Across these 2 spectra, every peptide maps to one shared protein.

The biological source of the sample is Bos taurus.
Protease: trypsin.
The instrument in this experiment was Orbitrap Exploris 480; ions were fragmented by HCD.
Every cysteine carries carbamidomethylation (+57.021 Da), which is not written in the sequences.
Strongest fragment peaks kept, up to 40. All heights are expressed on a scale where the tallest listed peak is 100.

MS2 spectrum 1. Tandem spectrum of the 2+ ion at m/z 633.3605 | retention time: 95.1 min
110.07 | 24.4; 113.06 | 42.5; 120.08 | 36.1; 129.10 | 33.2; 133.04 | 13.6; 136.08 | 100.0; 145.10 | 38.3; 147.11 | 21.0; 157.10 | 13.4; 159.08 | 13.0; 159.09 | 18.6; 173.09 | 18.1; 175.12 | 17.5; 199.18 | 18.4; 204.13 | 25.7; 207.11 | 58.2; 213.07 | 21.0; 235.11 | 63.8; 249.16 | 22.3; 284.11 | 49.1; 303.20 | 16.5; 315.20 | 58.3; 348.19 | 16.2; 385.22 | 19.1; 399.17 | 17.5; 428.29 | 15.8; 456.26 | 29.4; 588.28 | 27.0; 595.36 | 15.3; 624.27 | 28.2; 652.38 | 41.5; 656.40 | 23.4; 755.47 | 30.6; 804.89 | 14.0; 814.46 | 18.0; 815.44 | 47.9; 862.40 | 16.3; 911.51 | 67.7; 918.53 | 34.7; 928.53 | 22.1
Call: AYIYVVELPAK
Certainty: confident, 99%
Assignments: 129.10 y1-H2O | 136.08 Y immonium | 147.11 y1 | 207.11 a2 | 235.11 b2 | 315.20 y3 | 348.19 b3 | 428.29 y4 | 656.40 y6 | 755.47 y7 | 918.53 y8

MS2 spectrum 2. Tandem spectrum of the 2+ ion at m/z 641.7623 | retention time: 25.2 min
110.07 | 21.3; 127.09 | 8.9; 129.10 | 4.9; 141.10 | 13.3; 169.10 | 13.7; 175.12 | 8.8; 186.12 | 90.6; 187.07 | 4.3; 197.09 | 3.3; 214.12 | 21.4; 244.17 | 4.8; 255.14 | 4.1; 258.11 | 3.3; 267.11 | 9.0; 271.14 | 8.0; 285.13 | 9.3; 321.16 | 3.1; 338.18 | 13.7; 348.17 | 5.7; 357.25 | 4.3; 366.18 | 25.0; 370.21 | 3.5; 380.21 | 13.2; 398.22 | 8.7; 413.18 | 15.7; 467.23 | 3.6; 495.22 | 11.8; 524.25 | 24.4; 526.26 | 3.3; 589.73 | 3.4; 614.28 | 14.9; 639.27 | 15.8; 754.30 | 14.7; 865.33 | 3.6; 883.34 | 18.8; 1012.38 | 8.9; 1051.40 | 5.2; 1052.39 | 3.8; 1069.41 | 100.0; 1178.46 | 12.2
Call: NVGEEDDGEYR
Certainty: confident, 99%
Assignments: 175.12 y1 | 186.12 a2 | 187.07 GE internal | 197.09 b2-NH3 | 214.12 b2 | 271.14 b3 | 321.16 y2-NH3 | 338.18 y2 | 467.23 y3 | 524.25 y4 | 639.27 y5 | 754.30 y6 | 865.33 y7-H2O | 883.34 y7 | 1012.38 y8 | 1051.40 y9-H2O | 1052.39 y9-NH3 | 1069.41 y9

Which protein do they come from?
Neural cell adhesion molecule L1 (L1CAM, A0A3Q1MLS9).

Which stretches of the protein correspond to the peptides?
NVGEEDDGEYR (439-449), AYIYVVELPAK (555-565).

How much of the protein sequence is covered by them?
Sequence coverage: 22/1391 residues, 2%.